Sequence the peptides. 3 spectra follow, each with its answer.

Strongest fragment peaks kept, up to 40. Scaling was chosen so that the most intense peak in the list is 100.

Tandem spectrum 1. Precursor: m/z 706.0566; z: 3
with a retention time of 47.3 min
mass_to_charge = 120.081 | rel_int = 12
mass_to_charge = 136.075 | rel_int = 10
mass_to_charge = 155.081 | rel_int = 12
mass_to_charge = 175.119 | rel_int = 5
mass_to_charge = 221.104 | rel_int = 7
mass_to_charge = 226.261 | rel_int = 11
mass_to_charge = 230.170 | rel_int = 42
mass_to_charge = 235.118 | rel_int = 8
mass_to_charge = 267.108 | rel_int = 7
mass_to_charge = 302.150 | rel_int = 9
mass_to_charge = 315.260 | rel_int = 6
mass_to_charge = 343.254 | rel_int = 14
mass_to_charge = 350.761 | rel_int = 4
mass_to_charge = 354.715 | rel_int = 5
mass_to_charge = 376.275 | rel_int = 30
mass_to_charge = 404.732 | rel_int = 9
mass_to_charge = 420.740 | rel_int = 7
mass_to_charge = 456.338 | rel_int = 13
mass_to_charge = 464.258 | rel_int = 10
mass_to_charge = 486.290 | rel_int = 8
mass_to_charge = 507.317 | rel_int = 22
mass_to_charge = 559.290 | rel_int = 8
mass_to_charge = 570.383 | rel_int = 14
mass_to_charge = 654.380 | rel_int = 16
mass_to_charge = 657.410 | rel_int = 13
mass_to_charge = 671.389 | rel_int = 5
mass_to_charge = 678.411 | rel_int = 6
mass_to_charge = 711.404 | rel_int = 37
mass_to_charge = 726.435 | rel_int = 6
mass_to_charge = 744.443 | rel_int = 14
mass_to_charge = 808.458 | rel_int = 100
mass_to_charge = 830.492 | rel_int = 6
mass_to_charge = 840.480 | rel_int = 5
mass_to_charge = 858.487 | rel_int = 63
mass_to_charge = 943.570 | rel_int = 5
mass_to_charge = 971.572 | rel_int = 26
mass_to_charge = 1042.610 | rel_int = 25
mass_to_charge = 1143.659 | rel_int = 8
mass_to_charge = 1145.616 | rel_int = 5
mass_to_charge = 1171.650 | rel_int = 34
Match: (+229.16)-LLNSSNIAEHPGFMK(+229.16) (very strong, 99%)
Share of listed intensity explained: 86%
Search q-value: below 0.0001
Measured neutral mass: 2115.148 Da
Peaks accounted for:
mass_to_charge = 120.081 | rel_int = 12 | ann = F immonium
mass_to_charge = 136.075 | rel_int = 10 | ann = n/a
mass_to_charge = 155.081 | rel_int = 12 | ann = internal PG
mass_to_charge = 175.119 | rel_int = 5 | ann = n/a
mass_to_charge = 221.104 | rel_int = 7 | ann = n/a
mass_to_charge = 226.261 | rel_int = 11 | ann = n/a
mass_to_charge = 230.170 | rel_int = 42 | ann = intact tag
mass_to_charge = 235.118 | rel_int = 8 | ann = internal HP
mass_to_charge = 267.108 | rel_int = 7 | ann = internal EH
mass_to_charge = 302.150 | rel_int = 9 | ann = internal PGF
mass_to_charge = 315.260 | rel_int = 6 | ann = a1
mass_to_charge = 343.254 | rel_int = 14 | ann = b1
mass_to_charge = 350.761 | rel_int = 4 | ann = n/a
mass_to_charge = 354.715 | rel_int = 5 | ann = n/a
mass_to_charge = 376.275 | rel_int = 30 | ann = y1
mass_to_charge = 404.732 | rel_int = 9 | ann = y5(2+)
mass_to_charge = 420.740 | rel_int = 7 | ann = n/a
mass_to_charge = 456.338 | rel_int = 13 | ann = b2
mass_to_charge = 464.258 | rel_int = 10 | ann = n/a
mass_to_charge = 486.290 | rel_int = 8 | ann = n/a
mass_to_charge = 507.317 | rel_int = 22 | ann = y2
mass_to_charge = 559.290 | rel_int = 8 | ann = n/a
mass_to_charge = 570.383 | rel_int = 14 | ann = b3
mass_to_charge = 654.380 | rel_int = 16 | ann = y3
mass_to_charge = 657.410 | rel_int = 13 | ann = b4
mass_to_charge = 671.389 | rel_int = 5 | ann = n/a
mass_to_charge = 678.411 | rel_int = 6 | ann = n/a
mass_to_charge = 711.404 | rel_int = 37 | ann = y4
mass_to_charge = 726.435 | rel_int = 6 | ann = b5-H2O
mass_to_charge = 744.443 | rel_int = 14 | ann = b5
mass_to_charge = 808.458 | rel_int = 100 | ann = y5
mass_to_charge = 830.492 | rel_int = 6 | ann = a6
mass_to_charge = 840.480 | rel_int = 5 | ann = b6-H2O
mass_to_charge = 858.487 | rel_int = 63 | ann = b6
mass_to_charge = 943.570 | rel_int = 5 | ann = a7
mass_to_charge = 971.572 | rel_int = 26 | ann = b7
mass_to_charge = 1042.610 | rel_int = 25 | ann = b8
mass_to_charge = 1143.659 | rel_int = 8 | ann = a9
mass_to_charge = 1145.616 | rel_int = 5 | ann = n/a
mass_to_charge = 1171.650 | rel_int = 34 | ann = b9

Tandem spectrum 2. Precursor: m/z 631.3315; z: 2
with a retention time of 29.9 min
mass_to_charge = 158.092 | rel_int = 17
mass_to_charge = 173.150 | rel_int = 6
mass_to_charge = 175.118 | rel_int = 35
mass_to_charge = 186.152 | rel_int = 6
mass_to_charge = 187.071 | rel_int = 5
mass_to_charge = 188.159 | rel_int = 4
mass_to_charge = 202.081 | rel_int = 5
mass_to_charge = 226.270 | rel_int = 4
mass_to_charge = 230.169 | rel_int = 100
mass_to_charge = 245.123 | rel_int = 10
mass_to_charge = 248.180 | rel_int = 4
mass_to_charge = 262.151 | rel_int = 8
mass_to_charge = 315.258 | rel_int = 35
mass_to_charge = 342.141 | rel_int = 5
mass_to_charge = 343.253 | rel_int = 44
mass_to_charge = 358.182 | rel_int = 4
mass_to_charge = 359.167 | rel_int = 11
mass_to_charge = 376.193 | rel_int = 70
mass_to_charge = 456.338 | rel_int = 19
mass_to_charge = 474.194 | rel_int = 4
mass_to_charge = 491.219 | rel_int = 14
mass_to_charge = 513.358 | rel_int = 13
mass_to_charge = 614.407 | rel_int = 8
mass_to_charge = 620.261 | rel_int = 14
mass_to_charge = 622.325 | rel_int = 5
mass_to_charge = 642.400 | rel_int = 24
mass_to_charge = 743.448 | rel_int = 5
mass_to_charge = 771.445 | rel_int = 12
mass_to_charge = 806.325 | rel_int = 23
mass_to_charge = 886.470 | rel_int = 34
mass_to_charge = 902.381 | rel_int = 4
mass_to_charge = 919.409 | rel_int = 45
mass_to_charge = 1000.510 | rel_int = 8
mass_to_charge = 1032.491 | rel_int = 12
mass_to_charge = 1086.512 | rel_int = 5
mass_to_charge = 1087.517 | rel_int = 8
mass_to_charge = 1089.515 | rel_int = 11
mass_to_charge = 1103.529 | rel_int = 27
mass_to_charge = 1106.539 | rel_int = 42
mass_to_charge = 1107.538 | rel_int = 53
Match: (+229.16)-ILGEEDNSR (very strong, 99%)
Share of listed intensity explained: 75%
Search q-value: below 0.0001
Measured neutral mass: 1260.648 Da
Peaks accounted for:
mass_to_charge = 158.092 | rel_int = 17 | ann = y1-NH3
mass_to_charge = 173.150 | rel_int = 6 | ann = n/a
mass_to_charge = 175.118 | rel_int = 35 | ann = y1
mass_to_charge = 186.152 | rel_int = 6 | ann = n/a
mass_to_charge = 187.071 | rel_int = 5 | ann = internal GE
mass_to_charge = 188.159 | rel_int = 4 | ann = n/a
mass_to_charge = 202.081 | rel_int = 5 | ann = internal NS
mass_to_charge = 226.270 | rel_int = 4 | ann = n/a
mass_to_charge = 230.169 | rel_int = 100 | ann = intact tag
mass_to_charge = 245.123 | rel_int = 10 | ann = y2-NH3
mass_to_charge = 248.180 | rel_int = 4 | ann = n/a
mass_to_charge = 262.151 | rel_int = 8 | ann = y2
mass_to_charge = 315.258 | rel_int = 35 | ann = a1
mass_to_charge = 342.141 | rel_int = 5 | ann = n/a
mass_to_charge = 343.253 | rel_int = 44 | ann = b1
mass_to_charge = 358.182 | rel_int = 4 | ann = y3-H2O
mass_to_charge = 359.167 | rel_int = 11 | ann = y3-NH3
mass_to_charge = 376.193 | rel_int = 70 | ann = y3
mass_to_charge = 456.338 | rel_int = 19 | ann = b2
mass_to_charge = 474.194 | rel_int = 4 | ann = y4-NH3
mass_to_charge = 491.219 | rel_int = 14 | ann = y4
mass_to_charge = 513.358 | rel_int = 13 | ann = b3
mass_to_charge = 614.407 | rel_int = 8 | ann = a4
mass_to_charge = 620.261 | rel_int = 14 | ann = y5
mass_to_charge = 622.325 | rel_int = 5 | ann = parent-H2O(2+)
mass_to_charge = 642.400 | rel_int = 24 | ann = b4
mass_to_charge = 743.448 | rel_int = 5 | ann = a5
mass_to_charge = 771.445 | rel_int = 12 | ann = b5
mass_to_charge = 806.325 | rel_int = 23 | ann = y7
mass_to_charge = 886.470 | rel_int = 34 | ann = b6
mass_to_charge = 902.381 | rel_int = 4 | ann = y8-NH3
mass_to_charge = 919.409 | rel_int = 45 | ann = y8
mass_to_charge = 1000.510 | rel_int = 8 | ann = b7
mass_to_charge = 1032.491 | rel_int = 12 | ann = n/a
mass_to_charge = 1086.512 | rel_int = 5 | ann = n/a
mass_to_charge = 1087.517 | rel_int = 8 | ann = n/a
mass_to_charge = 1089.515 | rel_int = 11 | ann = n/a
mass_to_charge = 1103.529 | rel_int = 27 | ann = n/a
mass_to_charge = 1106.539 | rel_int = 42 | ann = n/a
mass_to_charge = 1107.538 | rel_int = 53 | ann = n/a

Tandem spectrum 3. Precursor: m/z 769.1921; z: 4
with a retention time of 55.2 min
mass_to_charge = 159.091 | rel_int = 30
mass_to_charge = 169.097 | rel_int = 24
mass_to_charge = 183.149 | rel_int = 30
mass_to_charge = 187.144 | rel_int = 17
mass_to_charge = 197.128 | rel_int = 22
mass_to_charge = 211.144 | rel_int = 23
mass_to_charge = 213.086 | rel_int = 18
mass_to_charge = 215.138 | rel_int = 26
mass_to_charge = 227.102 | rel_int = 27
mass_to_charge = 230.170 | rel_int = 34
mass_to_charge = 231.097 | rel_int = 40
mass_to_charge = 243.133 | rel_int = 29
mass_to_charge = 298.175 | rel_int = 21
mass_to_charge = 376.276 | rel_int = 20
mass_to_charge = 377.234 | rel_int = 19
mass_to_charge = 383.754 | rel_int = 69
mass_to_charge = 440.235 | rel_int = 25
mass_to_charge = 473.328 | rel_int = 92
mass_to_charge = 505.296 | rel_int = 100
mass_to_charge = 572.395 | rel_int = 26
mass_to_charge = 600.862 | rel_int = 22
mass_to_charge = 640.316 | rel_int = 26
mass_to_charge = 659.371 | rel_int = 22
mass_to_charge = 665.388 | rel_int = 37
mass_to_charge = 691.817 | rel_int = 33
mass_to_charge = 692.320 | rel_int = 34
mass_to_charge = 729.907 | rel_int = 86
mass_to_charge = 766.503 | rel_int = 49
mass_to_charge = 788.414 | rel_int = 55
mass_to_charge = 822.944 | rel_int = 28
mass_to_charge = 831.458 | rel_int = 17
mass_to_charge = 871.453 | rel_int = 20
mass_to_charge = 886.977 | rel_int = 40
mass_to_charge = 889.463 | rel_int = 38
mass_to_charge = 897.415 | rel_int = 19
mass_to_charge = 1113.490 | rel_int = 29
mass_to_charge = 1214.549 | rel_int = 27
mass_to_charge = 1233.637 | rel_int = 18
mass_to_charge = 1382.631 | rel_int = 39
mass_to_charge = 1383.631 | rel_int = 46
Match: (+229.16)-EK(+229.16)EELIEEWQPEPLVPPVPK(+229.16) (strong, 90%)
Share of listed intensity explained: 39%
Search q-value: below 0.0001
Measured neutral mass: 3072.739 Da
Peaks accounted for:
mass_to_charge = 159.091 | rel_int = 30 | ann = W immonium
mass_to_charge = 169.097 | rel_int = 24 | ann = n/a
mass_to_charge = 183.149 | rel_int = 30 | ann = n/a
mass_to_charge = 187.144 | rel_int = 17 | ann = n/a
mass_to_charge = 197.128 | rel_int = 22 | ann = n/a
mass_to_charge = 211.144 | rel_int = 23 | ann = n/a
mass_to_charge = 213.086 | rel_int = 18 | ann = n/a
mass_to_charge = 215.138 | rel_int = 26 | ann = n/a
mass_to_charge = 227.102 | rel_int = 27 | ann = n/a
mass_to_charge = 230.170 | rel_int = 34 | ann = intact tag
mass_to_charge = 231.097 | rel_int = 40 | ann = n/a
mass_to_charge = 243.133 | rel_int = 29 | ann = n/a
mass_to_charge = 298.175 | rel_int = 21 | ann = n/a
mass_to_charge = 376.276 | rel_int = 20 | ann = y1
mass_to_charge = 377.234 | rel_int = 19 | ann = n/a
mass_to_charge = 383.754 | rel_int = 69 | ann = y5(2+)
mass_to_charge = 440.235 | rel_int = 25 | ann = n/a
mass_to_charge = 473.328 | rel_int = 92 | ann = y2
mass_to_charge = 505.296 | rel_int = 100 | ann = n/a
mass_to_charge = 572.395 | rel_int = 26 | ann = y3
mass_to_charge = 600.862 | rel_int = 22 | ann = b6(2+)
mass_to_charge = 640.316 | rel_int = 26 | ann = n/a
mass_to_charge = 659.371 | rel_int = 22 | ann = n/a
mass_to_charge = 665.388 | rel_int = 37 | ann = b7(2+)
mass_to_charge = 691.817 | rel_int = 33 | ann = n/a
mass_to_charge = 692.320 | rel_int = 34 | ann = n/a
mass_to_charge = 729.907 | rel_int = 86 | ann = b8(2+)
mass_to_charge = 766.503 | rel_int = 49 | ann = y5
mass_to_charge = 788.414 | rel_int = 55 | ann = n/a
mass_to_charge = 822.944 | rel_int = 28 | ann = b9(2+)
mass_to_charge = 831.458 | rel_int = 17 | ann = n/a
mass_to_charge = 871.453 | rel_int = 20 | ann = n/a
mass_to_charge = 886.977 | rel_int = 40 | ann = b10(2+)
mass_to_charge = 889.463 | rel_int = 38 | ann = n/a
mass_to_charge = 897.415 | rel_int = 19 | ann = n/a
mass_to_charge = 1113.490 | rel_int = 29 | ann = n/a
mass_to_charge = 1214.549 | rel_int = 27 | ann = n/a
mass_to_charge = 1233.637 | rel_int = 18 | ann = n/a
mass_to_charge = 1382.631 | rel_int = 39 | ann = n/a
mass_to_charge = 1383.631 | rel_int = 46 | ann = n/a

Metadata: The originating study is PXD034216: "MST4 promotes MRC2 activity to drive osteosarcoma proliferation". Sample from Homo sapiens. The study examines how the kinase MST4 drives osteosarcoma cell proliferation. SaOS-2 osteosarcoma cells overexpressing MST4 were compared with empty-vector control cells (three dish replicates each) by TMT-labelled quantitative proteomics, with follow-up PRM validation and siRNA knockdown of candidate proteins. Proteins were proteolysed with trypsin. The instrument in this experiment was Orbitrap Fusion; ions were fragmented by HCD.